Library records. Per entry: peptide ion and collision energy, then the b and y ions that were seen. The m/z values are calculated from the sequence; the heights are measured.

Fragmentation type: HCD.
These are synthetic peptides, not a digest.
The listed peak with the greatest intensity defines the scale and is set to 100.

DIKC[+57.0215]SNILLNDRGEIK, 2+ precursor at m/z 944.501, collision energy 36
147.113	31	y1+
260.197	47	y2+
357.213	6	b3+
389.239	5	y3+
446.261	100	y4+
517.244	34	b4+
717.389	15	y6+
718.319	12	b6+
831.432	42	y7+
944.487	58	b8+
1057.571	29	b9+
1170.684	5	y10+
1371.759	6	y12+

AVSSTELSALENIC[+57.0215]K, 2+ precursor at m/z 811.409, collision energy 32
147.113	9	y1+
171.113	47	b2+
258.145	18	b3+
307.143	54	y2+
345.177	3	b4+
420.228	15	y3+
446.225	2	b5+
524.279	1	y9++
534.270	38	y4+
575.267	7	b6+
663.313	37	y5+
688.351	3	b7+
775.383	2	b8+
776.397	38	y6+
846.420	2	b9+
847.434	43	y7+
934.466	100	y8+
1047.550	53	y9+
1176.593	30	y10+
1277.641	18	y11+
1364.673	11	y12+
1451.705	21	y13+

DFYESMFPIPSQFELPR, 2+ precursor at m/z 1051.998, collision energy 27
263.103	4	b2+
272.172	17	y2+
385.256	5	y3+
426.166	6	b3+
514.298	3	y4+
555.209	7	b4+
592.327	2	y10++
642.241	9	b5+
661.367	4	y5+
665.861	7	y11++
773.281	16	b6+
789.425	1	y6+
876.457	1	y7+
920.349	21	b7+
973.510	57	y8+
1017.402	3	b8+
1086.594	3	y9+
1130.486	5	b9+
1183.647	100	y10+
1330.715	24	y11+
1461.756	4	y12+
1548.788	3	y13+

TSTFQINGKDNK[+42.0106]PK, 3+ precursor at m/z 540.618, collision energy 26
147.113	2	y1+
189.087	17	b2+
244.166	6	y2+
471.754	7	y8++
528.296	15	y9++
592.325	28	y10++
643.341	5	y5+
665.859	52	y11++
716.383	100	y12++
759.899	33	y13++
828.457	4	y7+
942.500	7	y8+
1055.584	4	y9+
1183.643	1	y10+

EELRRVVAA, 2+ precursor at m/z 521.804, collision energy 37
161.092	32	y2+
259.092	8	b2+
260.160	2	y3+
336.219	3	y6++
342.693	21	b5++
392.227	9	b6++
392.761	100	y7++
441.761	13	b7++
457.283	31	y8++
477.280	22	b8++
515.330	10	y5+
528.278	3	b4+

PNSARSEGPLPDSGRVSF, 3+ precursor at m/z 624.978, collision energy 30
166.086	5	y1+
212.103	13	b2+
253.118	2	y2+
299.135	3	b3+
371.678	2	b7++
400.188	22	b8++
432.714	87	y8++
448.715	45	b9++
505.257	23	b10++
526.273	2	b5+
553.783	2	b11++
565.309	5	y5+
611.297	2	b12++
613.305	1	b6+
652.341	35	y6+
742.348	6	b7+
752.381	1	y14++
767.368	23	y7+
787.900	3	y15++
799.369	35	b8+
831.416	18	y16++
864.421	100	y8+
888.437	23	y17++
977.505	4	y9+
1009.506	25	b10+
1131.579	1	y11+

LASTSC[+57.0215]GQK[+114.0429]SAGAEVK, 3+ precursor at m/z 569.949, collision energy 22
147.113	1	y1+
185.128	22	b2+
246.181	3	y2+
272.160	2	b3+
375.224	1	y3+
452.248	3	y8++
503.282	3	y5+
524.248	3	b9++
544.788	1	y10++
567.764	1	b10++
574.320	3	y6+
624.804	4	y11++
661.352	6	y7+
668.320	10	y12++
718.844	11	y13++
762.360	100	y14++
797.878	27	y15++
805.351	1	b8+
903.489	2	y8+

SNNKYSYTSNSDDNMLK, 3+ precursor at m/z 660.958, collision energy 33
147.113	39	y1+
202.082	57	b2+
260.197	28	y2+
316.125	5	b3+
391.237	9	y3+
444.220	7	b4+
505.280	26	y4+
607.283	26	b5+
620.307	45	y5+
694.315	60	b6+
735.334	51	y6+
822.366	100	y7+
833.375	7	y14++
857.379	40	b7+
936.409	66	y8+
958.427	13	b8+
1023.441	74	y9+
1124.489	30	y10+

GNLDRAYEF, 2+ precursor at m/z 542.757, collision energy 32
166.086	100	y1+
172.072	39	b2+
285.156	3	b3+
295.129	4	y2+
400.183	1	b4+
458.192	1	y3+
556.284	15	b5+
627.321	21	b6+
685.330	13	y5+
790.384	54	b7+
800.357	50	y6+
913.441	46	y7+
919.427	79	b8+

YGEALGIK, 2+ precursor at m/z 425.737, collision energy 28
147.113	28	y1+
221.092	18	b2+
260.197	9	y2+
317.218	21	y3+
350.135	3	b3+
430.302	11	y4+
501.340	20	y5+
630.382	26	y6+
687.404	100	y7+

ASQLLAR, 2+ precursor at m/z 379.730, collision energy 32
159.076	16	b2+
175.119	51	y1+
246.156	36	y2+
287.135	4	b3+
359.240	69	y3+
472.324	100	y4+
600.383	47	y5+
687.415	15	y6+

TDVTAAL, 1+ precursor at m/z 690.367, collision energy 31
132.102	10	y1+
203.139	55	y2+
217.082	100	b2+
274.176	7	y3+
316.150	98	b3+
375.224	19	y4+
417.198	70	b4+
488.235	50	b5+
559.272	33	b6+